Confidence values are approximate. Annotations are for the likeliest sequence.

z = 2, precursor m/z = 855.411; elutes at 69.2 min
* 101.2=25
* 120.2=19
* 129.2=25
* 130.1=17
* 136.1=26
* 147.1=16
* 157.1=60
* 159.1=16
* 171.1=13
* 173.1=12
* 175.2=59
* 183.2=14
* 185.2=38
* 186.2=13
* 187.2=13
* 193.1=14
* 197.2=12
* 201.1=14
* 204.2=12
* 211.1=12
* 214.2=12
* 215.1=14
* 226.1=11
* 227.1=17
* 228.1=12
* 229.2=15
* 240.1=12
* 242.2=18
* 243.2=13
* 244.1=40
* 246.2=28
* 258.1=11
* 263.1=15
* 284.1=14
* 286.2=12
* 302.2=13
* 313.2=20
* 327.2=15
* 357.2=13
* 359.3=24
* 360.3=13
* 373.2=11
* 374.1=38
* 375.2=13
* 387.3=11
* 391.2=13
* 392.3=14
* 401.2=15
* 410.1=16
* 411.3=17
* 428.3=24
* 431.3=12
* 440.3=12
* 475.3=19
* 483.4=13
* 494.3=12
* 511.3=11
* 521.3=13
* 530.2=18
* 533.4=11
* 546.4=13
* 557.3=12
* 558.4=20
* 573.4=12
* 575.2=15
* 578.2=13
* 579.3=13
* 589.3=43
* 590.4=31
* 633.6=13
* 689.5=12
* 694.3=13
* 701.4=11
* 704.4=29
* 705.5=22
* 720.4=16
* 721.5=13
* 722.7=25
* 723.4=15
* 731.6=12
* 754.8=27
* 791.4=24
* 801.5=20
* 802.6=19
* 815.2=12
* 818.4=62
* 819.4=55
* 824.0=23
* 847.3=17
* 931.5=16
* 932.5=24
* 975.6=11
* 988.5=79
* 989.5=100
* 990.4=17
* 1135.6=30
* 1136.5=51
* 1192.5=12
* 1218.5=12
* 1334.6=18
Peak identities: y1 +R 175.2 | y2 +A 246.2 | y3 +L 359.3 | y5 +TE 589.3 | y6 +D 704.4 | y7 +N 818.4 | y8 +L 931.5 | y9 +G 988.5 | y10 +F 1135.6 | b2 +AL 185.2 | b3 +Q 313.2 | b4 +D 428.3 | b5 +M[+15.9949] 575.2 | y2-17 229.2 | y7-17 801.5 | b4-17 411.3 | b5-18 557.3 | b5-17 558.4 | b9-17 989.5 | b12-17 1334.6 | a6 694.3 | a2 or y1-18 157.1 | F immonium 120.2 | b9-17 isotope 990.4
Leading candidate: ALQDM[+15.9949]FGLNDTELAR
Probability: 99%
Formula: C72H116N20O26S; Calculated mass: 1708.8090 Da; Share of listed intensity explained: 38%; Bond coverage: 12 of 14; Stretches of unproven order: A1-L2, T11-E12

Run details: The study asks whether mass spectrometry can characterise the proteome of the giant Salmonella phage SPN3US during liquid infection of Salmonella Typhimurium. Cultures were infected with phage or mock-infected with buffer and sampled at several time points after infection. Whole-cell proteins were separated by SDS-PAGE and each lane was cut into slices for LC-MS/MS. Sample conditions: organism: Salmonella enterica serovar Typhimurium; material: cells; medium: M9CA medium with glucose. Digest: trypsin. The peptides were measured on Orbitrap Fusion Lumos. Expect fragment mass errors of up to 0.5 m/z.